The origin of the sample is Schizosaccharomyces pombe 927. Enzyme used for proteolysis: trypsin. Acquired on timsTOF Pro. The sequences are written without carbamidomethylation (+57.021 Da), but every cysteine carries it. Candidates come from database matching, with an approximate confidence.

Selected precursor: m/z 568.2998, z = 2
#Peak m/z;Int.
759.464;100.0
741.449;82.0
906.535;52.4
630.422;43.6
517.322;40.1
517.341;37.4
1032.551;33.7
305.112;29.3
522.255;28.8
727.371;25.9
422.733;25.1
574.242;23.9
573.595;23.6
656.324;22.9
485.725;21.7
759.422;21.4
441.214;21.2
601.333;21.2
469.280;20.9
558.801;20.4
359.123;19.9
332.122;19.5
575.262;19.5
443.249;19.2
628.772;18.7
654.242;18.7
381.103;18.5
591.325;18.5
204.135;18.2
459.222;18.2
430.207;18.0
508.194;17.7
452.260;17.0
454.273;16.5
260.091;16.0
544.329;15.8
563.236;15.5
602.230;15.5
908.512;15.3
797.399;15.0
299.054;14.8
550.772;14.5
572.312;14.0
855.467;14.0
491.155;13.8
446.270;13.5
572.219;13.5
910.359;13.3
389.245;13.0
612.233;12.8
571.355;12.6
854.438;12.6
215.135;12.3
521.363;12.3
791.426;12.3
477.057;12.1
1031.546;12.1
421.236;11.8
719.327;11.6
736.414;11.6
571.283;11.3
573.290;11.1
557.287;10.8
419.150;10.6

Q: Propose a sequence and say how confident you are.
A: NDFEISLLGK
Match confidence: 0.99

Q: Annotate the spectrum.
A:
m/z 204.14: y_2
m/z 443.25: internal EISL
m/z 517.34: y_5
m/z 630.42: y_6
m/z 741.45: y_7-H2O
m/z 759.46: y_7
m/z 906.54: y_8

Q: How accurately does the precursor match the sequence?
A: The m/z should be 568.3033 in theory, so the error is -6.2 ppm.

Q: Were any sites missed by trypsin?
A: The peptide contains none.